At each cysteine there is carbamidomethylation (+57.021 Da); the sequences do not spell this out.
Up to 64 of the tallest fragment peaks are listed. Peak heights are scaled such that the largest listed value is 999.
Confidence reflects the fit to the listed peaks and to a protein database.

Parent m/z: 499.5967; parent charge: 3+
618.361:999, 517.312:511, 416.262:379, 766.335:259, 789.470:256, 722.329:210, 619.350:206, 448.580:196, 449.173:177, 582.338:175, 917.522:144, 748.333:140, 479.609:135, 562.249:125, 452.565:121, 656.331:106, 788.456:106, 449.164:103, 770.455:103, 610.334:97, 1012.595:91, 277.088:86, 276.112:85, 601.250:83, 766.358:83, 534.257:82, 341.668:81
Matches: {"ATM(+15.99)EIFGLTTQLR": "99%"}
Chemical formula: C65H109N17O21S
Calculated monoisotopic mass: 1495.7705 Da
Precursor mass error: -1.5 ppm
Share of listed intensity explained: 59%
Backbone bonds with an ion: 7 of 12
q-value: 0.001
Measured neutral mass: 1495.768 Da
Fragment assignments: y3 = 416.262; y4 = 517.312; y5 = 618.361; y7 = 788.456; b4 = 449.173; b5 = 562.249; b7 = 766.335; y7-18 = 770.455; y8-18 = 917.522; b7-18 = 748.333; a5 = 534.257

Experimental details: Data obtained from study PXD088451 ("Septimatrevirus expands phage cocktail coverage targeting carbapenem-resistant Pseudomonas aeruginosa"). The peptides result from digestion with trypsin. The mass spectrometer used for acquisition was timsTOF HT.